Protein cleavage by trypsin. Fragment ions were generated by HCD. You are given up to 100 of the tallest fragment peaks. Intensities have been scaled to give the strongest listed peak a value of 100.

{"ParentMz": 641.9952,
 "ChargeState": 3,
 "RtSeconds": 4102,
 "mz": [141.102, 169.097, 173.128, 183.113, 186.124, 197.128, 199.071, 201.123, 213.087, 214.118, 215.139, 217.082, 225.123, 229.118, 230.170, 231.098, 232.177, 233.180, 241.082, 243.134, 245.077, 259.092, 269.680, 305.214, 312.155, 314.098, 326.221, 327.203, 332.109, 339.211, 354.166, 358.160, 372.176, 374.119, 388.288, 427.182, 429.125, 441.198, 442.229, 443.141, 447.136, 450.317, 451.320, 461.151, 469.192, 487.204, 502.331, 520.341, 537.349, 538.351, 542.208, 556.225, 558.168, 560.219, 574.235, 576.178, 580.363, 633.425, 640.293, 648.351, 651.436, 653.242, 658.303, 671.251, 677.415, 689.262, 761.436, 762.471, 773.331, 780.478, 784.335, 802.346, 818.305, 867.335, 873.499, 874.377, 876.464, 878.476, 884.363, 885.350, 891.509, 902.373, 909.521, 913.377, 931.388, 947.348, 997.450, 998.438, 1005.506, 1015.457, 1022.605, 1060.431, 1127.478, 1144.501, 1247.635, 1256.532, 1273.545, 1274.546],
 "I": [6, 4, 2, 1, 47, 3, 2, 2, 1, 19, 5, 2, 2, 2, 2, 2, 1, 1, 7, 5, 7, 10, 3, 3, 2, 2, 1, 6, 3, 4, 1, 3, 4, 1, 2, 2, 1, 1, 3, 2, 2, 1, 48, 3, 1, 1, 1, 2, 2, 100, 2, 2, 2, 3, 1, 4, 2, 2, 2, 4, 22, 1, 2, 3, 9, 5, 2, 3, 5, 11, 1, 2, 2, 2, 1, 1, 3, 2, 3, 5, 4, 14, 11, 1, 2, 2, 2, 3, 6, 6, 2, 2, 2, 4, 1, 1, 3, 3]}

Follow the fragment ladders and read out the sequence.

The precursor m/z of 641.9952 at charge 3+ translates to a neutral mass of 1922.964 Da.

y ladder from the C-terminus, baseline water + proton = 19.018:
y1 451.320: +432.302 = K(+304.21)
y2 538.351: +87.031 = S
y3 651.436: +113.085 = L/I
y4 780.478: +129.042 = E
y5 909.521: +129.043 = E
y6 1022.605: +113.084 = L/I
Intact peptide (MH+) less the final y ion: 901.37 = an unresolved gap

b series, read from the N-terminus, starting from a proton (1.007):
b2 214.118: +213.111 = a mass that would fit G + R, or N + V
b3 327.203: +113.085 = L/I
b4 442.229: +115.026 = D
b6 658.303: +216.074 = a mass that would fit D + T, or E + S
b7 773.331: +115.028 = D
b8 902.373: +129.042 = E
b9 1015.457: +113.084 = L/I
b10 1144.501: +129.044 = E
b11 1273.545: +129.044 = E
Between the last b ion and the whole peptide (MH+ - H2O): 632.42 = an unresolved gap

That gives <213.111>LD<216.074>DELEELSK[+304.2071]; these steps do not settle the rest. Any L could be I.

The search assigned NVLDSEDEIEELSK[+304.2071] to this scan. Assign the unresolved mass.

NV weighs 213.111, for the gap of 213.111.
SE weighs 216.075, for the gap of 216.074.
The whole peptide comes to 1922.965 Da, against 1922.964 measured.

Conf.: 99%
Marked peaks:
ion	m/z
y2	538.351
y1	451.320
a2	186.124
y3	651.436
b2	214.118
b8	902.373
y4	780.478
y5	909.521
internal EE	259.092
internal EE-18	241.082
internal ED	245.077
b9	1015.457
b3	327.203
internal EI	243.134
internal EI-28	215.139
b8-17	885.350
b7	773.331
b10	1144.501
internal EIE	372.176
y5-18	891.509
y4-18	762.471
b11 13C	1274.546
b11	1273.545
y2^2+	269.680
tag ion	305.214
b8-18	884.363
internal DSE	332.109
b4	442.229
b9-17	998.438
internal SEDE	461.151
internal DEI	358.160
internal EE-28	231.098
y2-18	520.341
internal SE	217.082
b9-18	997.450
y3-18	633.425
b6	658.303
internal LD	229.118
internal DSED	447.136
y6	1022.605
internal LS	201.123
internal DSE-18	314.098
internal EI-18	225.123
b10-17	1127.478
b6-18	640.293
internal LS-28	173.128
internal SE-18	199.071
internal EDEI	487.204
internal EDE	374.119
internal EIE-18	354.166
a8	874.377
y3^2+	326.221
internal LS-18	183.113